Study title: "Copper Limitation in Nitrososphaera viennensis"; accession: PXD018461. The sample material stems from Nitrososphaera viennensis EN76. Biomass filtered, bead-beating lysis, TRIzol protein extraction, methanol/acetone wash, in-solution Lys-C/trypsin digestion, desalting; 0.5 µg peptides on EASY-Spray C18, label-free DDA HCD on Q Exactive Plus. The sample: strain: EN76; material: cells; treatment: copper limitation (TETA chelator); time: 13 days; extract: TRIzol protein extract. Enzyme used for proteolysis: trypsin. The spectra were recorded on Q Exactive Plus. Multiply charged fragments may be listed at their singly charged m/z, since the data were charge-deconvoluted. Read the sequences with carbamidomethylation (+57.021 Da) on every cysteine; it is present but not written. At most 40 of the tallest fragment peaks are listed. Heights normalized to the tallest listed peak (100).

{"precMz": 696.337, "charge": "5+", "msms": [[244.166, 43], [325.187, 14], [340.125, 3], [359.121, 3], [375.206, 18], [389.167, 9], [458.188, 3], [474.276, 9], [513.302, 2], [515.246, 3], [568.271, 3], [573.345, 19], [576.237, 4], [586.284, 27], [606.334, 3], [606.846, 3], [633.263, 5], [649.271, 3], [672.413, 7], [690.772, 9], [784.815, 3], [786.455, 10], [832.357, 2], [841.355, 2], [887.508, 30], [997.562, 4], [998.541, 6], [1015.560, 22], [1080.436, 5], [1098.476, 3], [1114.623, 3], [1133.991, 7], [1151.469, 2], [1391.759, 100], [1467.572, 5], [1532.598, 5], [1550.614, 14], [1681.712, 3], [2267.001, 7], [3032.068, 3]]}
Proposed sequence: SHDTAHQTSDANDSTIKVDDGAPVQTNVVVMPK
Confidence in the match: 99%
Modifications: none
Monoisotopic mass: 3476.6478 Da
Intensity explained: 64%
Backbone bonds with an ion: 21 of 32
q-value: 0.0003
Precursor neutral mass: 3476.649 Da
Order not fixed by the main ion series: S1-D3, T4-H6, T8-D10, K17-G21, P32-K33
Peak labels: 244.166 (y(2)) | 325.187 (int. PVQ) | 340.125 (b(3)) | 359.121 (int. DDGA) | 375.206 (y(3)) | 389.167 (b(7)++) | 474.276 (y(4)) | 573.345 (y(5)) | 576.237 (b(11)++) | 633.263 (b(12)++) | 649.271 (b(6)) | 672.413 (y(6)) | 690.772 (b(13)++) | 784.815 (b(15)++) | 786.455 (y(7)) | 832.357 (b(16)-H2O++) | 841.355 (b(16)++) | 887.508 (y(8)) | 997.562 (y(9)-H2O) | 998.541 (y(9)-NH3) | 1015.560 (y(9)) | 1080.436 (b(10)) | 1098.476 (b(21)++) | 1114.623 (y(10)) | 1133.991 (b(22)++) | 1151.469 (b(11)) | 1467.572 (b(14)) | 1550.614 (b(15)-H2O) | 1681.712 (b(16)) | 2267.001 (b(22))